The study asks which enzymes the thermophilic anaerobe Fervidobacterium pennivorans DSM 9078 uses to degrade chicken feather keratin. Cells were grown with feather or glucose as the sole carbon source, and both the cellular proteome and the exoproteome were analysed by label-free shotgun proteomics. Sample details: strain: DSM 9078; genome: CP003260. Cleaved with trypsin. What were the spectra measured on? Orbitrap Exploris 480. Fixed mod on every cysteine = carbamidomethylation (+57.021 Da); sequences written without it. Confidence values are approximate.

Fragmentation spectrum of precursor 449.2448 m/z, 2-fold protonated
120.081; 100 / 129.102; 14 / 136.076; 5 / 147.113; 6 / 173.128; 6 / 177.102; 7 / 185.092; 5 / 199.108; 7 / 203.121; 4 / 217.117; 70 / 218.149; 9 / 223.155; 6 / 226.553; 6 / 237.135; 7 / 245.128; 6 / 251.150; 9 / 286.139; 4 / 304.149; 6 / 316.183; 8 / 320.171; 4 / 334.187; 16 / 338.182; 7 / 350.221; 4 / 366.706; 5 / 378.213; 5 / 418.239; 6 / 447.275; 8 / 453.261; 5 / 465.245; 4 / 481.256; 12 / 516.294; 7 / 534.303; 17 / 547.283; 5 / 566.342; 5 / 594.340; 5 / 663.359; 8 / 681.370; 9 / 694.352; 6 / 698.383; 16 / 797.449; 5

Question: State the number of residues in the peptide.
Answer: Number of residues: 8.

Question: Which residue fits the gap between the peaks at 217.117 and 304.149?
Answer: With a residue mass of 87.032, serine (S) matches the gap of 87.032.

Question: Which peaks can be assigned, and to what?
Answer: 120.08 Imm-F, 185.09 int. SP, 199.11 y2-18, 217.12 y2, 223.16 int. HI-28, 237.14 int. VH, 245.13 b2, 251.15 int. HI, 286.14 y3-18, 304.15 y3, 320.17 int. HIS-18, 334.19 int. PVH, 338.18 int. HIS, 350.22 int. VHI, 366.71 y7-18(2+), 453.26 a4, 481.26 b4, 534.30 int. PVHIS, 566.34 a5, 594.34 b5, 663.36 b6-18, 681.37 b6

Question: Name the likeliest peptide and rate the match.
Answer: FPVHISPT, high